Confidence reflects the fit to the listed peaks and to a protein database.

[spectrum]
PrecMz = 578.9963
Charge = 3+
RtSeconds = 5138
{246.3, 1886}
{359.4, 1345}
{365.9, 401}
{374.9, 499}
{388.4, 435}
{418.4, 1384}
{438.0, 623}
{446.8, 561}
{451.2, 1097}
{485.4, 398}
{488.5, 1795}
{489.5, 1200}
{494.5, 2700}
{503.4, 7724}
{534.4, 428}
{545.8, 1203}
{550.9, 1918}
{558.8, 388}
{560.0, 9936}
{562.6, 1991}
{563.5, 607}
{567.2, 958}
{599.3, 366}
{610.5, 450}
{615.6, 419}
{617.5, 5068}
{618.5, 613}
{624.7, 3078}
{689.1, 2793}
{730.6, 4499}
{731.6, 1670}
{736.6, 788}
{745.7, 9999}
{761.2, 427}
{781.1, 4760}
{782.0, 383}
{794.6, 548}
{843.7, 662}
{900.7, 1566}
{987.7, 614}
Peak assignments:
- 745.7: b10(2+)
- 560.0: b7(2+)
- 503.4: b6(2+)
- 617.5: y5
- 781.1: b11(2+)
- 730.6: y6
- 624.7: b8(2+)
- 689.1: b9(2+)
- 494.5: y9(2+) or b6-18(2+)
- 562.6: b2
- 550.9: b7-18(2+)
- 246.3: y2
- 488.5: y4
- 731.6: y6 isotope
- 900.7: y8
- 418.4: b4(2+)
- 359.4: y3
- 451.2: y8(2+)
- 736.6: b10-18(2+)
- 843.7: y7
- 618.5: y5 isotope
- 563.5: b2 isotope
- 374.9: b3(2+)
- 615.6: b8-18(2+)
- 365.9: y6(2+)
- 485.4: y9-18(2+)
Proposed peptide: [TMTpro]-KEWSGLLEELAR (0.75) / K[TMTpro]EWSGLLEELAR (0.20)
Localization is not certain.

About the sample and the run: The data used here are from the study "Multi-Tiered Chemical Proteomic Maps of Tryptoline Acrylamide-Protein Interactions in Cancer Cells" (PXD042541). The sample material stems from Homo sapiens. Sample details: strain: Ramos; material: cells. The proteins were cleaved with trypsin. Fragmentation mode: CID. MS2 resolution: low (0.5 m/z tolerance).